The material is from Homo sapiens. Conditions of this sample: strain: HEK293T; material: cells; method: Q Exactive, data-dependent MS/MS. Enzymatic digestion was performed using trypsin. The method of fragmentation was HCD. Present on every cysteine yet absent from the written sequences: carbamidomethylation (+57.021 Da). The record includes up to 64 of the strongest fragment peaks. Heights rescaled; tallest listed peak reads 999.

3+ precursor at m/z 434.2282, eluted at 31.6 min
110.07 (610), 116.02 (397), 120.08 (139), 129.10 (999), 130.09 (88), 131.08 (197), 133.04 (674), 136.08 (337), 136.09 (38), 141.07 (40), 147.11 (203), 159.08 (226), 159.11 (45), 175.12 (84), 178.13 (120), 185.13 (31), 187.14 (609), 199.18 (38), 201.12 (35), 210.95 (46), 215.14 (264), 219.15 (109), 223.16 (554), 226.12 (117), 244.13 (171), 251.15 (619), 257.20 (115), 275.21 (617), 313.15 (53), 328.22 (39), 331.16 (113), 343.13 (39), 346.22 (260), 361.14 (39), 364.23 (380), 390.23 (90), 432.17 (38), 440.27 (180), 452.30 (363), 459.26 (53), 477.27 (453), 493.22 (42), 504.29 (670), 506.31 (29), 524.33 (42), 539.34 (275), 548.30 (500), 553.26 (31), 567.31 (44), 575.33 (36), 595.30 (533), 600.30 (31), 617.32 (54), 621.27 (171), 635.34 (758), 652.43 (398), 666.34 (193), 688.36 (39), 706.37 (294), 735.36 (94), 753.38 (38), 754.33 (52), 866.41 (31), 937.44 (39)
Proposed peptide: HILACASASDKK
Match confidence: secure
Not ruled out: none in contention
Modifications: only the fixed ones | Formula: C54H93N17O18S | Calculated mass: 1299.6605 Da | Matched intensity: 66% | Backbone bonds with an ion: 10 of 11 | Taxon: Homo sapiens | Measured neutral mass: 1299.663 Da | Residues the ladder does not order: H1-I2
Matched peaks: 129.10 y1-H2O, 635.34 y6, 133.04 immonium C(cam), 251.15 b2, 275.21 y2, 110.07 immonium H, 223.16 a2, 595.30 b5, 548.30 y5, 477.27 y4, 364.23 b3, 706.37 y7, 346.22 b3-H2O, 159.08 internal AS, 147.11 y1, 131.08 internal AS-CO, 666.34 b6, 244.13 internal DK, 257.20 y2-H2O, 331.16 internal SDK, 735.36 b7-H2O, 390.23 y3, 130.09 y1-NH3, 617.32 y6-H2O, 459.26 y4-H2O, 313.15 y9 3+, 567.31 a5, 141.07 internal AS-H2O, 361.14 internal SASD, 937.44 y9, 688.36 y7-H2O, 753.38 b7, 185.13 internal LA, 866.41 y8